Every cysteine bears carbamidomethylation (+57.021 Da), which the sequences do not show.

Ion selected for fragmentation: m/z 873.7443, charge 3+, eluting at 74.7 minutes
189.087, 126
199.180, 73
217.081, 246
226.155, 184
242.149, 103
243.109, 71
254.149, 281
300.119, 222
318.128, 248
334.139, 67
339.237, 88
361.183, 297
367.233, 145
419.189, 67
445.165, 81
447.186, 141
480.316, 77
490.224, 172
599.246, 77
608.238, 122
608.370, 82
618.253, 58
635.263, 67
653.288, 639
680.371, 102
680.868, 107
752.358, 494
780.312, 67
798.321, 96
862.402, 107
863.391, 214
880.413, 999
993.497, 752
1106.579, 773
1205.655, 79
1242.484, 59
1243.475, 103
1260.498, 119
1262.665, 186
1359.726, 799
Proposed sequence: SETFSTYSDNQPGVLIQVYEGER (0.99)
Modifications: none; Formula: C114H171N29O42; Monoisotopic mass: 2618.2136 Da; Precursor mass error: -1.0 ppm; Protein's organism: Aspergillus brasiliensis; Observed mass: 2618.211 Da; Residues the ladder does not order: S1-E2, F4-Q11, V18-Y19, G21-R23
Peak annotations: 189.087: a2, 217.081: b2, 242.149: int. IQ, 243.109: int. NQ, 254.149: int. PGV, 300.119: b3-H2O, 318.128: b3, 361.183: y3, 367.233: int. PGVL, 445.165: int. SDNQ, 447.186: b4-H2O, 480.316: int. PGVLI, 490.224: y4, 635.263: b6-H2O, 680.371: y12++, 680.868: y12++ iso1, 752.358: y6, 798.321: b7-H2O, 862.402: y7-H2O, 863.391: y7-NH3, 880.413: y7, 993.497: y8, 1106.579: y9, 1205.655: y10, 1242.484: b11-H2O, 1243.475: b11-NH3, 1260.498: b11, 1262.665: y11, 1359.726: y12

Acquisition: organism=Aspergillus brasiliensis CBS 101740. Sample conditions: strain: CBS 101740; material: conidia; treatment: pulsed light; dose: 1.24 J/cm2. Cleavage enzyme: trypsin. Mass spectrometer used: Q Exactive HF.